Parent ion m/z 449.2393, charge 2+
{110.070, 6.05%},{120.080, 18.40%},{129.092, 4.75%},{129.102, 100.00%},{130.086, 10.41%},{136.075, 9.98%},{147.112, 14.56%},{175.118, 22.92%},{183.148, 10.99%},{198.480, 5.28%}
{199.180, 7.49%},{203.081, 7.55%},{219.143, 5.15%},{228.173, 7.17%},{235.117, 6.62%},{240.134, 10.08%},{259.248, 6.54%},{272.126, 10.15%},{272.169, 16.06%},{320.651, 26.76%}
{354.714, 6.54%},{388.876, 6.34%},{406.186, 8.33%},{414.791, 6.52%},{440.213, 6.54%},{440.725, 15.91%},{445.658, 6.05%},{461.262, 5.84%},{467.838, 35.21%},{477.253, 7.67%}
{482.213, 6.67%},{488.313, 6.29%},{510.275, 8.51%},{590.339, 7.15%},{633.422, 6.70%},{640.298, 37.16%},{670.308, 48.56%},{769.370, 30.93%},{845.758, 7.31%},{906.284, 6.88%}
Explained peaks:
y1 +R	175.12
y2 +P	272.17
y4 +TH	510.28
y5 +C[+57.0215]	670.31
y6 +V	769.37
b2 +KV	228.17
precursor-NH3++	440.73
H immonium	110.07
Candidate: KVC[+57.0215]THPR
How sure: confident
Mods: carbamidomethylation on C3 | Elemental formula: C37H64N14O10S | Backbone bonds with an ion: 5 of 6 | Residues the ladder does not order: T4-H5

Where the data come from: Sample conditions: run type: standard. Fragmented using HCD. These are synthetic peptides, not a digest.